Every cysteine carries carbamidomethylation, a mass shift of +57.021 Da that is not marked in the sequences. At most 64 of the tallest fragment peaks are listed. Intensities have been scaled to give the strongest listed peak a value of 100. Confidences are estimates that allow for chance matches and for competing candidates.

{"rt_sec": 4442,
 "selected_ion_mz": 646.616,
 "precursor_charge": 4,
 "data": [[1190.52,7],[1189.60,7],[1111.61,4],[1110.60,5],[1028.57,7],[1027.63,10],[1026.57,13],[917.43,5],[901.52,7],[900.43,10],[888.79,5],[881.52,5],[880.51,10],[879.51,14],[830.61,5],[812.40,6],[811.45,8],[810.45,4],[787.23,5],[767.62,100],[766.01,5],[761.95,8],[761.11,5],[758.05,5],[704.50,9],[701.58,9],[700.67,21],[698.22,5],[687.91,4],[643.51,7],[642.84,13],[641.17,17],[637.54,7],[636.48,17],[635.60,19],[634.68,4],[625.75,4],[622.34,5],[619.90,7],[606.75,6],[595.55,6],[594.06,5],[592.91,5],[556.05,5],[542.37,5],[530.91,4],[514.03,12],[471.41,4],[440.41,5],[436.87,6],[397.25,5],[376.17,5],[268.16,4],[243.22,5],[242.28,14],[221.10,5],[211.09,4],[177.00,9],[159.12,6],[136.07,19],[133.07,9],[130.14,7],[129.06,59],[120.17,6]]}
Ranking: none found

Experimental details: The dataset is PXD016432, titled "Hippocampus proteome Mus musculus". Species: Mus musculus. The proteins underwent trypsin digestion. Data were collected with HCD fragmentation on Orbitrap Fusion ETD. Expect fragment mass errors of up to 0.5 m/z.